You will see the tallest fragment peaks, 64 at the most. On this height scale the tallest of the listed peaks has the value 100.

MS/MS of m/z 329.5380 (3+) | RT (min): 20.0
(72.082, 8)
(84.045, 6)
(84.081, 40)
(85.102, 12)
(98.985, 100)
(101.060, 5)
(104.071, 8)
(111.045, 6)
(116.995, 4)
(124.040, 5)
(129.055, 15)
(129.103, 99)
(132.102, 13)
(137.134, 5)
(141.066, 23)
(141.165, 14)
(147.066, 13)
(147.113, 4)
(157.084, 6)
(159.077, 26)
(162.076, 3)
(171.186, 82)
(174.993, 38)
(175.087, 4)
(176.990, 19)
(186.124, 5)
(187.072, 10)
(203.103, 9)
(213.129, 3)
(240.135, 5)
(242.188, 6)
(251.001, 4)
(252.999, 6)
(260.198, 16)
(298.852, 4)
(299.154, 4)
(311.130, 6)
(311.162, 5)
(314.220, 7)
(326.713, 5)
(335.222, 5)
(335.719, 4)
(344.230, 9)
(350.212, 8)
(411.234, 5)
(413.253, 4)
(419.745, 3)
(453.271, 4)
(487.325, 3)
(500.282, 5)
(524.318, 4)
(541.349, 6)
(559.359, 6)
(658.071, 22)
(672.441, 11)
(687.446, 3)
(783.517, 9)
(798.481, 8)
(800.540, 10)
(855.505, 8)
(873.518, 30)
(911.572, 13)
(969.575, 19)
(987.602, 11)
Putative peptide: GEKGKNIKI
Reliability: confident, 98%
Runners-up: none
Theoretical neutral mass: 985.5920 Da; Share of listed intensity explained: 21%; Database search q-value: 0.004; Measured neutral mass: 985.592 Da
Peak annotations: {"84.045": "imm. E-H2O", "84.081": "imm. K-NH3", "132.102": "y1", "159.077": "a2", "187.072": "b2", "242.188": "y2-H2O", "260.198": "y2", "299.154": "b6-NH3 2+", "419.745": "b8-NH3 2+", "487.325": "y4", "500.282": "b5", "672.441": "y6", "783.517": "y7-NH3", "800.540": "y7", "855.505": "b8", "911.572": "y8-H2O"}

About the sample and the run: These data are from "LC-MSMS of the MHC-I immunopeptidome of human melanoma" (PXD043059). Derived from Homo sapiens. Prep note: protease digestion skipped. For these measurements the instrument was orbitrap.